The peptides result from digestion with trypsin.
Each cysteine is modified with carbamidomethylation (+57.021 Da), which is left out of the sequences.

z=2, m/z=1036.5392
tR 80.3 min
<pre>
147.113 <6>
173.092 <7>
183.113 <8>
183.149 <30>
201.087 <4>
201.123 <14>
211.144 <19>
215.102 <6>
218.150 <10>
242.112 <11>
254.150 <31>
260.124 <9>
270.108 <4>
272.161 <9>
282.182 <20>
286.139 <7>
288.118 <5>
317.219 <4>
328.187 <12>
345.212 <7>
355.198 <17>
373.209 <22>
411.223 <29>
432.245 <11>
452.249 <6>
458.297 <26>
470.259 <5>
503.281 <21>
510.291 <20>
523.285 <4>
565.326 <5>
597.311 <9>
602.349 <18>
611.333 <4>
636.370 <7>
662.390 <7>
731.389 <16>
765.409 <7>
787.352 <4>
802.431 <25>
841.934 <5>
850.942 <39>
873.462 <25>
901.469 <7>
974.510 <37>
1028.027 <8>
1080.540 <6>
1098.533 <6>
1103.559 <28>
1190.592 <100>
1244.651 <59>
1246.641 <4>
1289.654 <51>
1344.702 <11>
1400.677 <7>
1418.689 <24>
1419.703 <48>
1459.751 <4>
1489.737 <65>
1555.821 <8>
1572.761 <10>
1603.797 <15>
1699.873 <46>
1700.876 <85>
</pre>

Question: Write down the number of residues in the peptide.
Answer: 21 residues in total.

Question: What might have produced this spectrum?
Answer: LSATPIAEVSETAAEVADVAK
P(correct): 99%

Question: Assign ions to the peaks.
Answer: y(1) +K 147.113 | y(2) +A 218.150 | y(3) +V 317.219 | y(4) +D 432.245 | y(5) +A 503.281 | y(6) +V 602.349 | y(7) +E 731.389 | y(8) +A 802.431 | y(9) +A 873.462 | y(10) +T 974.510 | y(11) +E 1103.559 | y(12) +S 1190.592 | y(13) +V 1289.654 | y(14) +E 1418.689 | y(15) +A 1489.737 | y(17) +PI 1699.873 | b(2) +LS 201.123 | b(3) +A 272.161 | b(4) +T 373.209 | b(5) +P 470.259 | y(14)-H2O 1400.677 | y(17)-NH3^2 841.934 | b(2)-H2O 183.113 | b(3)-H2O 254.150 | b(4)-H2O 355.198 | b(5)-H2O 452.249 | b(6)-H2O 565.326 | b(7)-H2O 636.370 | b(8)-H2O 765.409 | b(11)-H2O 1080.540 | a(4) 345.212 | prec-NH3^2 1028.027 | internal-AT 173.092 | internal-PI-CO 183.149 | internal-AE 201.087 | internal-PI 211.144 | internal-SAT-H2O 242.112 | internal-SAT 260.124 | internal-PIA 282.182 | internal-PIAE 411.223 | internal-PIAEV 510.291 | y(17)+i 1700.876
Looks chimeric with: VDATLNDVPDEIQGFPTIK/2 at m/z 1036.53, with b(2) 215.102 | b(3) 286.139 | y(4) 458.297 | y(6) 662.390 | y(11) 1244.651